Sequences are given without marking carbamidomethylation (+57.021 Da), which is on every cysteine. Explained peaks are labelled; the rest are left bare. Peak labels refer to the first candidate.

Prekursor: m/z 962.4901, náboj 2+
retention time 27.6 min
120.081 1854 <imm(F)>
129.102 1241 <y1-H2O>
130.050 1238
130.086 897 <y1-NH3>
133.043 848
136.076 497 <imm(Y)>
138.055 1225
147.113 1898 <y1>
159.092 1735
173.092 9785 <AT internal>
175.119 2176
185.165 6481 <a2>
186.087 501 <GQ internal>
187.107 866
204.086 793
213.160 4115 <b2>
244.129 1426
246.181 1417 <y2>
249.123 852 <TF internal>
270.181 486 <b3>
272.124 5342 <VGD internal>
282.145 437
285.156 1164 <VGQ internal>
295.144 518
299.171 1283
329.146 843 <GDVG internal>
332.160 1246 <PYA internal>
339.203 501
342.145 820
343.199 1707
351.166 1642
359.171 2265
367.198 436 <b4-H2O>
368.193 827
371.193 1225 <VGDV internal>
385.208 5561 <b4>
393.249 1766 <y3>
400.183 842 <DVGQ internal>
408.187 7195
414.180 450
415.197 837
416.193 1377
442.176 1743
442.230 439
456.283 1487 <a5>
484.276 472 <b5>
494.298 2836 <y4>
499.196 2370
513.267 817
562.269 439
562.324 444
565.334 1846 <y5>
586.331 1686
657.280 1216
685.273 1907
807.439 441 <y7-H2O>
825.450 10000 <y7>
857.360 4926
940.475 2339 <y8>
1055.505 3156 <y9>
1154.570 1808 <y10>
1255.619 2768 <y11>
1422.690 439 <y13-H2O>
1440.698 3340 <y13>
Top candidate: LVGDVGQTVDDPYATFVK
P(correct): 99%
Chemical formula: C87H134N20O29 | Calculated mass: 1922.9626 Da | Precursor mass error: +1.6 ppm | Cleavages seen: 14 of 17 | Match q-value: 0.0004 | From protein: Cofilin-1 (CFL1, P23528) | Observed mass: 1922.966 Da | Specificity: one end was not made by the enzyme | Order not fixed by the main ion series: L1-V2, G6-Q7, P12-Y13

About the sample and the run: The sample was obtained from Homo sapiens. Recorded for this sample: material: sputum. Digestion: trypsin. The spectra were recorded on Q Exactive HF.